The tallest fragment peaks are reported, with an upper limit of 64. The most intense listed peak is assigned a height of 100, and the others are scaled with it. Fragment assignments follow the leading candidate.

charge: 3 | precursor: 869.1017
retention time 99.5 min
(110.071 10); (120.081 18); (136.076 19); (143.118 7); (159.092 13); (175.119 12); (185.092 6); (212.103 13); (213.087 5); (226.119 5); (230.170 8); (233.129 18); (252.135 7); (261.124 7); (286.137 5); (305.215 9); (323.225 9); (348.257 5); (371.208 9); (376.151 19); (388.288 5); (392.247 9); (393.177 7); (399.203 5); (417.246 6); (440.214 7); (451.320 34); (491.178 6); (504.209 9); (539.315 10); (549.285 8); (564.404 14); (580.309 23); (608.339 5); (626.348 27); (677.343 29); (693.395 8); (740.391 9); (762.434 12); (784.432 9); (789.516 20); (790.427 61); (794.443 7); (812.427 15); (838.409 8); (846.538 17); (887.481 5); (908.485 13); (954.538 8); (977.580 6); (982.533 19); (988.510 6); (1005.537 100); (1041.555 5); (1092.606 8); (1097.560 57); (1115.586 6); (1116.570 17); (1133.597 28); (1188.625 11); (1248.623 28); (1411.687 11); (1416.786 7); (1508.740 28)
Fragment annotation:
175.119,y1+ +R
417.246,y3+ +IE
580.309,y4+ +Y
693.395,y5+ +I
794.443,y6+ +T
908.485,y7+ +N
1005.537,y8+ +P
1133.597,y9+ +Q
1248.623,y10+ +D
1411.687,y11+ +Y
1508.740,y12+ +P
392.247,b1+ +[TMTpro]-S
539.315,b2+ +F
626.348,b3+ +S
812.427,b4+ +W
982.533,b6+ +GI
1097.560,b7+ +D
988.510,y8-NH3+
1115.586,y9-H2O+
1116.570,y9-NH3+
608.339,b3-H2O+
784.432,a4+
954.538,a6+
185.092,internal-DP-CO
212.103,internal-PN
213.087,internal-DP
226.119,internal-QP
233.129,internal-PY-CO
261.124,internal-PY
376.151,internal-DPY
491.178,internal-DPYD
504.209,internal-PYDQ
120.081,imm. F
136.076,imm. Y
159.092,imm. W
305.215,tag ion
Interpretation: [TMTpro]-SFSWGIDPYDQPNTIYIER
Match confidence: confident, 99%
Chemical formula: C114[13C]7H174N26[15N]2O36
Share of listed intensity explained: 64%
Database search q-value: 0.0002
From protein: Sortilin-related receptor (Sorl1, P0DSP1)
Position in protein: 250-268
Observed mass: 2604.283 Da

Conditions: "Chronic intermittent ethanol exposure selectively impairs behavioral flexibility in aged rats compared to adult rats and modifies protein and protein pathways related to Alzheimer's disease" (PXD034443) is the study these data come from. The sample was prepared from Rattus norvegicus. Experimental condition: material: hippocampus; time: young adult (8 weeks old at start); tmt mix: ethanol gavage and water gavage rats; fraction: 2. Digestion: trypsin. The mass spectrometer was Q Exactive HF.